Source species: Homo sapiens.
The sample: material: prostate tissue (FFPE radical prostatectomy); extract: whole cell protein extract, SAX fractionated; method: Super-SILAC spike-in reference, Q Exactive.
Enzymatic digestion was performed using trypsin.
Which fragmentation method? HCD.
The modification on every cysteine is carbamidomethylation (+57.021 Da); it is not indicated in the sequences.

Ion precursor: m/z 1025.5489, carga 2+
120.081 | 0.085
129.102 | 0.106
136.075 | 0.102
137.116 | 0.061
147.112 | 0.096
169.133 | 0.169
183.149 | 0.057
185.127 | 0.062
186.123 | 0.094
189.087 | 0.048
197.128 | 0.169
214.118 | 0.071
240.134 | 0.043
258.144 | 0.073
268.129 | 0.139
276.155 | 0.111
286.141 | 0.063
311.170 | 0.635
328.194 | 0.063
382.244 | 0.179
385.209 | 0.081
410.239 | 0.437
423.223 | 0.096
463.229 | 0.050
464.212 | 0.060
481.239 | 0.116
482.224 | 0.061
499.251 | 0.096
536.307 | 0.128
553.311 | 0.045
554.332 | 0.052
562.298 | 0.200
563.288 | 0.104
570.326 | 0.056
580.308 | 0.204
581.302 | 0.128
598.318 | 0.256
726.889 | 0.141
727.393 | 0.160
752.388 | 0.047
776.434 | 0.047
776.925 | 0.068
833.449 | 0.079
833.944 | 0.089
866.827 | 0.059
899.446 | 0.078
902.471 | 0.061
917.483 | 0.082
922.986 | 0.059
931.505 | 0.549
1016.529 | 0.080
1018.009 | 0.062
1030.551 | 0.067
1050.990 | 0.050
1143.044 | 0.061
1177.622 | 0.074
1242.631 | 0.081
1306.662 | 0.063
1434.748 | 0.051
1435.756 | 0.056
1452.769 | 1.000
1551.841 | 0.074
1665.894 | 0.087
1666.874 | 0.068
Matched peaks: y(1) +K (147.112); y(2) +E (276.155); y(3) +F (423.223); y(4) +L (536.307); y(6) +TD (752.388); y(7) +F (899.446); y(10) +SQK (1242.631); y(12) +PI (1452.769); y(12)++ (726.889); y(13) +V (1551.841); y(13)++ (776.434); y(14) +N (1665.894); y(14)++ (833.449); y(16)++ +PV (931.505); b(2) +ST (189.087); b(3) +P (286.141); b(4) +V (385.209); b(5) +N (499.251); b(6) +V (598.318); y(1)-H2O (129.102); y(12)-H2O (1434.748); y(12)-NH3 (1435.756); y(16)-NH3++ (922.986); b(3)-H2O (268.129); b(5)-H2O (481.239); b(5)-NH3 (482.224); b(6)-H2O (580.308); a(3) (258.144); a(6) (570.326); precursor-H2O++ (1016.529); int. PV-CO (169.133); int. VN-CO (186.123); int. PV (197.128); int. VN (214.118); int. PVN (311.170); int. PVNV (410.239); int. PISQK (554.332); immonium F (120.081); y(12)++ M+1 (727.393); y(14)++ M+1 (833.944)
Best match: STPVNVPISQKFTDLFEK (very high)
Calculated monoisotopic mass: 2049.0783 Da | Matched intensity: 77% | Source protein: Programmed cell death 6-interacting protein (PDCD6IP, Q8WUM4) | Species: Homo sapiens | Neutral mass: 2049.083 Da